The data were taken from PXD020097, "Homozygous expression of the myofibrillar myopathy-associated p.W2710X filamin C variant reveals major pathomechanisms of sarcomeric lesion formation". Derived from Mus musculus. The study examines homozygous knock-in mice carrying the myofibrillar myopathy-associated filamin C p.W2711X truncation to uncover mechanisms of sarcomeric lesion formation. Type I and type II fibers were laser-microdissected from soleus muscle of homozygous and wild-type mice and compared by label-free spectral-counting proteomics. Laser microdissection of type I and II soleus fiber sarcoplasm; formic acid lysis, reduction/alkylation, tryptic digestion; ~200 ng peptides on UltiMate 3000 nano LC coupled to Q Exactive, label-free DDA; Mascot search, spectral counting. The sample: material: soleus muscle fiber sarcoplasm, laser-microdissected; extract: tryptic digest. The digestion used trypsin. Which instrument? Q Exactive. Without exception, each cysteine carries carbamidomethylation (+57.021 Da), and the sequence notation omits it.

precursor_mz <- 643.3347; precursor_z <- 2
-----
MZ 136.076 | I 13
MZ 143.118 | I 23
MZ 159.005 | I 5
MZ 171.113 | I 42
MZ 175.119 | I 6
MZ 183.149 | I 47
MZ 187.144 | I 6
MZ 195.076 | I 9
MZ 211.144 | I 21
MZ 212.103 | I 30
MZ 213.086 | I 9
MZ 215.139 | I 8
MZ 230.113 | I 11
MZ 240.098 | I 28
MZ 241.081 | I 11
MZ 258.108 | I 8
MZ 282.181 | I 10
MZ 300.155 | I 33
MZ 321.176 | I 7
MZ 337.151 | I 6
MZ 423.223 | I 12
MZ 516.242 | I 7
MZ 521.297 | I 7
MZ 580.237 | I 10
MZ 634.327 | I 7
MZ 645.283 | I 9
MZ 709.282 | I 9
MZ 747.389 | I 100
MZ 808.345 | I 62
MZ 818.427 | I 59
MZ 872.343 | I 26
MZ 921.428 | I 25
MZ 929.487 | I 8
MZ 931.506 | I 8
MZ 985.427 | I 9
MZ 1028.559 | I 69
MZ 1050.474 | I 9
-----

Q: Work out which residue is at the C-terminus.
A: K = lysine.

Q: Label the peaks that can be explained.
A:
* 183.149 = internal PI-CO
* 211.144 = internal PI
* 230.113 = a(2)
* 240.098 = b(2)-H2O
* 241.081 = b(2)-NH3
* 258.108 = b(2)
* 282.181 = internal PIA
* 321.176 = y(3)
* 337.151 = b(3)-H2O
* 521.297 = y(5)
* 634.327 = prec-H2O++
* 747.389 = y(7)
* 818.427 = y(8)
* 931.506 = y(9)
* 1028.559 = y(10)

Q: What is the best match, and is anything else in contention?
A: QEPIAPESISSK
Conf.: very high, 99%
Could also be: none

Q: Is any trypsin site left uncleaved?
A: No.

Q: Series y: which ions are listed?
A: y3, y5, y7, y8, y9 and y10.

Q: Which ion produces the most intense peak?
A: m/z 747.389 is due to y(7), that is, the last 7 residues (PESISSK), charge 1+.

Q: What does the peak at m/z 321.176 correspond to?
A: The peak at m/z 321.176 is y(3): the last 3 residues (SSK), charge 1+.